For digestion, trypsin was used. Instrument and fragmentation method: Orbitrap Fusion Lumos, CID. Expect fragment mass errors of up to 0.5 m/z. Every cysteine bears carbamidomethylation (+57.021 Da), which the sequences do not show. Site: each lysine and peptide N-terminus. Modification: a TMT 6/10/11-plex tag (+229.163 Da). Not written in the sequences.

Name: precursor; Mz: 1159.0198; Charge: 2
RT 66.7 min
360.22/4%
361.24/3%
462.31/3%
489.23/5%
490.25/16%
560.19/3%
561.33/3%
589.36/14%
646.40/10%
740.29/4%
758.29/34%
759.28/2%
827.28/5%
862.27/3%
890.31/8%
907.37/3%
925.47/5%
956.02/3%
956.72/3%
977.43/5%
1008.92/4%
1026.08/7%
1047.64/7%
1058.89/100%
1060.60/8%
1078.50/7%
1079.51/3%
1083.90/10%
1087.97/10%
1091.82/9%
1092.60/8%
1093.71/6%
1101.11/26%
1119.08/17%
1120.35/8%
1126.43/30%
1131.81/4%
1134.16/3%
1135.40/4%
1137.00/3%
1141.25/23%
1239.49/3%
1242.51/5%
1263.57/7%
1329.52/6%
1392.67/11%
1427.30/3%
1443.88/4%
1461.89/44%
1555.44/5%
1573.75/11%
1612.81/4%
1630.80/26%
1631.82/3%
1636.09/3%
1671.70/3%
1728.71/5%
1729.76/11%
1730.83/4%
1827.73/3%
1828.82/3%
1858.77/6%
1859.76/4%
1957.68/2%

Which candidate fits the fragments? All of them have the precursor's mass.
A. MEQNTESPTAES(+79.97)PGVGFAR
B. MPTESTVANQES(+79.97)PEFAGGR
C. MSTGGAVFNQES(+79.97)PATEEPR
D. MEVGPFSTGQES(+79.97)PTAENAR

Answer: D

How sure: near certain
Fragment ions:
360.22	y3
489.23	y4
560.19	y5
758.29	y7
925.47	y8
1239.49	y11
1671.70	y15
1728.71	y16
1827.73	y17
490.25	b2
589.36	b3
646.40	b4
890.31	b6
977.43	b7
1078.50	b8
1135.40	b9
1263.57	b10
1392.67	b11
1828.82	b15
1957.68	b16
740.29	y7-H2O
827.28	y8-H3PO4
907.37	y8-H2O
1242.51	y12-H3PO4
1329.52	y13-H3PO4
1573.75	y15-H3PO4
1630.80	y16-H3PO4
1729.76	y17-H3PO4
1858.77	y18-H3PO4
1060.60	b8-H2O
1730.83	b15-H3PO4
462.31	a2
759.28	y7 isotope
1079.51	b8 isotope
1631.82	y16-H3PO4 isotope